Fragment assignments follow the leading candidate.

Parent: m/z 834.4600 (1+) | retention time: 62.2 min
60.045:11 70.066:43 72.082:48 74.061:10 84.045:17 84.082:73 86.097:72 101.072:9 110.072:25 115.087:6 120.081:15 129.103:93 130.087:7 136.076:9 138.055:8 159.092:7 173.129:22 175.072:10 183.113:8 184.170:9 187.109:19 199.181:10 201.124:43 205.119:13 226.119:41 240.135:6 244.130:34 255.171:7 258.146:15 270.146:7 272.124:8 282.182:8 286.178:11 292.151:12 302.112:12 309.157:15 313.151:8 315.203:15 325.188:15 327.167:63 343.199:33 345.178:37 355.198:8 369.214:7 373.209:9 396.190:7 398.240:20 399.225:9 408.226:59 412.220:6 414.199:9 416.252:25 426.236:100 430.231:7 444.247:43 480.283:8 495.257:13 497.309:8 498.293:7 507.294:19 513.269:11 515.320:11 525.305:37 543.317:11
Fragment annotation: y2 +SV (205.12) | y3 +S (292.15) | b2 +TV (201.12) | b3 +G (258.15) | b4 +S (345.18) | b5 +V (444.25) | b6 +V (543.32) | y2-18 (187.11) | y4-18 (373.21) | b4-18 (327.17) | b5-18 (426.24) | b6-18 (525.31) | a1 (74.06) | a2 (173.13) | a5 (416.25) | a6 (515.32) | int VGS-18 (226.12) | int VGS (244.13) | int SVV (286.18) | int VGSV (343.20) | imm S (60.05) | imm V (72.08)
Sequences that fit:
#1 TVGSVVSSV: almost certain, 99%
Modifications: none
Chemical formula: C35H63N9O14
Theoretical neutral mass: 833.4494 Da
Share of listed intensity explained: 47%
Cleavages seen: 6 of 8
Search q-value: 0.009
Source protein: YTH domain-containing family protein 1 (YTHDF1, Q9BYJ9)
Residues whose order the peaks leave open: T1-V2, S8-V9

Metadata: The sample under study is from Homo sapiens. Conditions of this sample: strain: HAP1; material: cultured cells; extract: HLA class I immunopeptides (W6/32 immunoprecipitation). Which protease was used? None; the peptides were measured undigested. The peptide ions were fragmented by HCD; the mass spectrometer was Q Exactive HF.